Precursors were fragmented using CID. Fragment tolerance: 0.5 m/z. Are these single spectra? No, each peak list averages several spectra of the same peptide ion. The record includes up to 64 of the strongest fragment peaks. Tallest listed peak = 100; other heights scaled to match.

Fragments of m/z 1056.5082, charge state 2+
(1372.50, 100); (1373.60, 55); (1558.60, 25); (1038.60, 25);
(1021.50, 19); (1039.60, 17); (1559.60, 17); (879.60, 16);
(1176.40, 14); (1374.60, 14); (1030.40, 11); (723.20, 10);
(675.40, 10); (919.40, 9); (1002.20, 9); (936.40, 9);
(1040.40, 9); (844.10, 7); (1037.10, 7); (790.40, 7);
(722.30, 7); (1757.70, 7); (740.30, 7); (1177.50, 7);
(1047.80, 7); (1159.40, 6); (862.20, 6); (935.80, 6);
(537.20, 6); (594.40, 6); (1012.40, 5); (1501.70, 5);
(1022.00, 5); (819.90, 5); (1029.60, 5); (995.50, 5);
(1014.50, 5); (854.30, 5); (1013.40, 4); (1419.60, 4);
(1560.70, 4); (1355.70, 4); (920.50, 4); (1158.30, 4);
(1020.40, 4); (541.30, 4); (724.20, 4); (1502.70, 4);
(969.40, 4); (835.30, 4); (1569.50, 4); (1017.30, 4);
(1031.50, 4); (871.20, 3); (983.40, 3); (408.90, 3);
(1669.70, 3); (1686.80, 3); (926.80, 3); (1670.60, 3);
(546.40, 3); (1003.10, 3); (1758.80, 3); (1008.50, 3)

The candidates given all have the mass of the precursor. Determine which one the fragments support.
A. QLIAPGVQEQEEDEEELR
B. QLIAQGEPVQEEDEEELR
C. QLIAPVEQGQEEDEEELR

B
Tally of matched b and y ions: 11 for A, 15 for B and 11 for C.

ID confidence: 99%
Identified fragments: 1372.50 y11+ | 1373.60 y11+ isotope | 1558.60 y13+ | 1559.60 y13+ isotope | 879.60 y15++ | 1176.40 y9+ | 1030.40 y8-H2O+ | 723.20 b7-NH3+ | 675.40 y5+ | 919.40 y7+ or b9-NH3+ | 936.40 b9+ | 790.40 y6+ | 722.30 b7-H2O+ | 1757.70 y15+ | 740.30 b7+ | 1177.50 y9+ isotope | 1159.40 y9-NH3+ | 935.80 y16++ | 537.20 b5-NH3+ | 1501.70 y12+ | 1419.60 b13-H2O+ | 724.20 b7-NH3+ isotope | 1502.70 y12+ isotope | 1031.50 y8-H2O+ isotope | 1669.70 y14-NH3+ | 1686.80 y14+ | 1670.60 y14-NH3+ isotope | 1758.80 y15+ isotope